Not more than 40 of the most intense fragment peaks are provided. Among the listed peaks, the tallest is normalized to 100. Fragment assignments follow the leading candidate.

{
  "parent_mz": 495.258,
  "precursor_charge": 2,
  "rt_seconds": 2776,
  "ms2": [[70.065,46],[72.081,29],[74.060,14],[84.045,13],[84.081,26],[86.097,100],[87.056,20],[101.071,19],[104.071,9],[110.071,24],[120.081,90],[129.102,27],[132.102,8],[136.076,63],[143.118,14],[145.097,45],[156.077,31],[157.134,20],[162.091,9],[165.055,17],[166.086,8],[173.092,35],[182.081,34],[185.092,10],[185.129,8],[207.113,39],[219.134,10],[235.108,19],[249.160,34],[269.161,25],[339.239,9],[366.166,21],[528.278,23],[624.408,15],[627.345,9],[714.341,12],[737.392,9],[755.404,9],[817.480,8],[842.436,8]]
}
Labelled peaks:
86.097  imm(L/I)
120.081  imm(F)
207.113  a2+
269.161  y2+
110.071  imm(H)
528.278  y5+
87.056  imm(N)
235.108  b2+
74.060  imm(T)
755.404  y7+
737.392  y7-H2O+
132.102  y1+
842.436  y8+
Ranking:
* FSNLGTTHL	highly likely, 95%
Theoretical neutral mass: 988.4978 Da | Intensity explained: 40% | Bonds covered: 5 of 8 | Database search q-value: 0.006 | Taxon: Homo sapiens | Residues whose order the peaks leave open: N3-L4, G5-T7

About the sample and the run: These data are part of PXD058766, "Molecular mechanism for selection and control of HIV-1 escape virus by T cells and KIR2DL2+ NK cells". Organisms in this study: Homo sapiens and Human immunodeficiency virus 1. Recorded for this sample: strain: CD4.221-C*12:02; material: B lymphoblastoid cells; treatment: HIV-1 NL4-3 PolV472A infection; genotype: virus Pol V472A mutant; time: 3 days post infection; extract: HLA class I peptides (W6/32 immunoprecipitation); fraction: odd fraction pool. No protease digestion was performed before the peptides were measured. Note that the instrument was Q Exactive HF.